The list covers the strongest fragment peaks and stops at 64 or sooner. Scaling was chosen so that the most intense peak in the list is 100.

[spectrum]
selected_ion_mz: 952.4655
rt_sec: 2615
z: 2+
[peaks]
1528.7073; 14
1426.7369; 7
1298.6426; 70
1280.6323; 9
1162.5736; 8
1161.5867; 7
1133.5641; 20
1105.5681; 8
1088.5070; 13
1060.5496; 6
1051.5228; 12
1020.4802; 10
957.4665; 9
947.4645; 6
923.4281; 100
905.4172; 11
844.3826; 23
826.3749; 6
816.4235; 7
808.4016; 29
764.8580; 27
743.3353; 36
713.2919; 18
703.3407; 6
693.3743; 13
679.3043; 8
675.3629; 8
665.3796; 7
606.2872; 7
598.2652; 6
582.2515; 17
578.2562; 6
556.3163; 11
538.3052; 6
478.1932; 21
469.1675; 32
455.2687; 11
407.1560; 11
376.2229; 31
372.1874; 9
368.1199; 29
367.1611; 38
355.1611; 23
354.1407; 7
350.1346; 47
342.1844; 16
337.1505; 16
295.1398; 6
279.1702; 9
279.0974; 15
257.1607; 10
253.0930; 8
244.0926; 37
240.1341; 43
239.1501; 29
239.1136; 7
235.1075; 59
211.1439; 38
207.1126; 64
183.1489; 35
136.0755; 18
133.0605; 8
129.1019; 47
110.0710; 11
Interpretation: AYDQKPIMLTHDDPLF (high)
Modifications: none
Molecular formula: C87H130N20O26S
Theoretical neutral mass: 1902.9186 Da
Matched intensity: 44%
Backbone bonds with an ion: 11 of 15
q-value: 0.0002
Specificity: one end was not made by the enzyme
Order taken from the database: A1-Y2, H11-D13, L15-F16
Fragment matches: 110.0710 = Imm-H, 136.0755 = Imm-Y, 207.1126 = a2+, 235.1075 = b2+, 279.1702 = y2+, 342.1844 = internal PIM, 350.1346 = b3+, 354.1407 = internal THD, 368.1199 = internal HDD, 372.1874 = internal DQK, 376.2229 = y3+, 407.1560 = internal YDQ, 455.2687 = internal PIML, 469.1675 = internal THDD, 478.1932 = b4+, 556.3163 = internal PIMLT, 606.2872 = b5+, 693.3743 = internal PIMLTH, 703.3407 = b6+, 743.3353 = y6+, 764.8580 = b13++, 816.4235 = b7+, 826.3749 = y7-H2O+, 844.3826 = y7+, 947.4645 = b8+, 957.4665 = y8+, 1060.5496 = b9+, 1088.5070 = y9+, 1161.5867 = b10+, 1426.7369 = y12+, 1528.7073 = b13+

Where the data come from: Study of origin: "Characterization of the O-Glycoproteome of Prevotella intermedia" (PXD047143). The sample derives from Prevotella intermedia ATCC 25611 = DSM 20706. Sample conditions: strain: ATCC 25611. The peptides come from proteins digested with trypsin. Run on Orbitrap Fusion Lumos.